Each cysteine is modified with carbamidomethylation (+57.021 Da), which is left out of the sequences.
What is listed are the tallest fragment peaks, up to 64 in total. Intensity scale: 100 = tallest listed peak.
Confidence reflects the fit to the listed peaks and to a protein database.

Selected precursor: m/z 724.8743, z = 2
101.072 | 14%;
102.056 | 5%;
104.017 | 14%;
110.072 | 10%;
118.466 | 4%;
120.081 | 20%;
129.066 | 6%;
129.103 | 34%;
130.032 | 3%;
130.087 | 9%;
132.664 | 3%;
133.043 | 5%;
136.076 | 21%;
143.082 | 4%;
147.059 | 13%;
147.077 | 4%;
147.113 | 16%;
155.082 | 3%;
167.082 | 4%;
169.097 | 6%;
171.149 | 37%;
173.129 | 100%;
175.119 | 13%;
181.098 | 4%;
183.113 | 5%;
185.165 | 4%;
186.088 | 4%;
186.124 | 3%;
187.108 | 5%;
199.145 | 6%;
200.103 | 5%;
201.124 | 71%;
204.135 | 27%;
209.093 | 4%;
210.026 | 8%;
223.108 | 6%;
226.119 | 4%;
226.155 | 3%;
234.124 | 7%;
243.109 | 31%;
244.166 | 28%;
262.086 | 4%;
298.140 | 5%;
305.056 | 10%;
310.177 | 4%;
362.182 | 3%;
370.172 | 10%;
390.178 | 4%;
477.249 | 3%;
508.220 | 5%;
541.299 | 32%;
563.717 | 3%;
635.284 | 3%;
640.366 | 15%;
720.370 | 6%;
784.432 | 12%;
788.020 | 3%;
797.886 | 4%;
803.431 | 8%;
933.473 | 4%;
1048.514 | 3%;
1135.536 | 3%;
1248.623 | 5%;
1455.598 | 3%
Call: SILSDNVKDCIGK
Confidence: firm, 99%
Backbone bonds with an ion: 8 of 12; From protein: Round spermatid basic protein 1-like (Rsbn1l, D3Z0K6); Measured neutral mass: 1447.734 Da
Assigned peaks:
101.072 | 14% ?;
102.056 | 5% ?;
104.017 | 14% ?;
110.072 | 10% ?;
118.466 | 4% ?;
120.081 | 20% ?;
129.066 | 6% ?;
129.103 | 34% y1-H2O;
130.032 | 3% ?;
130.087 | 9% y1-NH3;
132.664 | 3% ?;
133.043 | 5% C(cam) immonium;
136.076 | 21% ?;
143.082 | 4% ?;
147.059 | 13% ?;
147.077 | 4% ?;
147.113 | 16% y1;
155.082 | 3% ?;
167.082 | 4% ?;
169.097 | 6% ?;
171.149 | 37% ?;
173.129 | 100% a2;
175.119 | 13% ?;
181.098 | 4% ?;
183.113 | 5% b2-H2O;
185.165 | 4% ?;
186.088 | 4% ?;
186.124 | 3% y2-H2O;
187.108 | 5% y2-NH3;
199.145 | 6% ?;
200.103 | 5% ?;
201.124 | 71% b2;
204.135 | 27% y2;
209.093 | 4% ?;
210.026 | 8% ?;
223.108 | 6% ?;
226.119 | 4% ?;
226.155 | 3% ?;
234.124 | 7% ?;
243.109 | 31% ?;
244.166 | 28% ?;
262.086 | 4% ?;
298.140 | 5% ?;
305.056 | 10% ?;
310.177 | 4% ?;
362.182 | 3% ?;
370.172 | 10% ?;
390.178 | 4% ?;
477.249 | 3% y4;
508.220 | 5% ?;
541.299 | 32% ?;
563.717 | 3% ?;
635.284 | 3% ?;
640.366 | 15% ?;
720.370 | 6% y6;
784.432 | 12% ?;
788.020 | 3% ?;
797.886 | 4% ?;
803.431 | 8% ?;
933.473 | 4% y8;
1048.514 | 3% y9;
1135.536 | 3% y10;
1248.623 | 5% y11;
1455.598 | 3% ?

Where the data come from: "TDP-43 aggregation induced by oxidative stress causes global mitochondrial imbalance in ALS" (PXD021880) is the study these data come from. The sample was prepared from Mus musculus. For digestion, trypsin was used. Spectrometer: Q Exactive HF. Fragment m/z values are singly charged equivalents where a charge could be assigned, and as recorded otherwise.